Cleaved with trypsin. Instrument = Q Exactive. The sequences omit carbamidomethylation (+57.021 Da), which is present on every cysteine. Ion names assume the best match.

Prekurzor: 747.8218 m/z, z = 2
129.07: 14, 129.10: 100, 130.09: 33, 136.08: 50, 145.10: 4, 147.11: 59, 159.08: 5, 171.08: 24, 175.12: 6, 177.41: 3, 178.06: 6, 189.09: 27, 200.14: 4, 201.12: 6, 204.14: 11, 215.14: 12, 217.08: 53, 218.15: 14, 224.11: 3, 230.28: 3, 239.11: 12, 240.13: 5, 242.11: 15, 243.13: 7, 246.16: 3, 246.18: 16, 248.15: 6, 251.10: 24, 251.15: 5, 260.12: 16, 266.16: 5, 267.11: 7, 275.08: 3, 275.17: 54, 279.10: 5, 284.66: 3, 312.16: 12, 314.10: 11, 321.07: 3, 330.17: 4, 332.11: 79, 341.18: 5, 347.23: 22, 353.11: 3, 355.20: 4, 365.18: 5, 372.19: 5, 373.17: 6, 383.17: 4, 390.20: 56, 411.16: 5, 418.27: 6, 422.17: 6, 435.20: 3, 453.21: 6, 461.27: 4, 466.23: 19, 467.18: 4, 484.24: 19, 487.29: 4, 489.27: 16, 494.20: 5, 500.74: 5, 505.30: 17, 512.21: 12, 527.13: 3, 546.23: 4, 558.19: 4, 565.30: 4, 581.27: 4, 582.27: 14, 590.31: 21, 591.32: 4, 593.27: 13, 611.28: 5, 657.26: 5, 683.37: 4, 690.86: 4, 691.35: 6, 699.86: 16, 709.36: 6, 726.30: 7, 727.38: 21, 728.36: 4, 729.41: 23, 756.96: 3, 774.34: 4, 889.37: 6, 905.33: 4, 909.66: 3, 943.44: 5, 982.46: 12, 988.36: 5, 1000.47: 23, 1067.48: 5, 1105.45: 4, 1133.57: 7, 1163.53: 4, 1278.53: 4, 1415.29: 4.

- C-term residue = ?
  Lysine (K).

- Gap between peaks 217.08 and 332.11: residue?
  The spacing comes out at 115.03. That corresponds to aspartate (D), residue mass 115.03.

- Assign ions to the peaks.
  147.11 y1
218.15 y2
275.17 y3
390.20 y4
489.27 y5
590.31 y6
727.38 y7
943.44 y9
1000.47 y10
500.74 y10++
1163.53 y11
582.27 y11++
217.08 b2
332.11 b3
905.33 b8
1105.45 b10
129.10 y1-H2O
130.09 y1-NH3
200.14 y2-H2O
201.12 y2-NH3
372.19 y4-H2O
373.17 y4-NH3
709.36 y7-H2O
982.46 y10-H2O
314.10 b3-H2O
988.36 b9-H2O
189.09 a2
129.07 int(GA)
239.11 int(HT)
251.10 int(DY-CO)
267.11 int(EH)
279.10 int(DY)
411.16 int(GSEH)
453.21 int(HTVD)
136.08 imm. Y

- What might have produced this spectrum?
  #1 TDDYGSEHTVDGAK (confidence 0.99)

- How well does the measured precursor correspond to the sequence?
  Theoretical m/z 747.8208; mass error +1.3 ppm.

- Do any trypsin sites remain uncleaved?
  No site was missed.

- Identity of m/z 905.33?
  For m/z 905.33, the assignment is b8: the first 8 residues (TDDYGSEH), charge 1+.

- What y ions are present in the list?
  y1, y2, y3, y4, y5, y6, y7, y9, y10 and y11.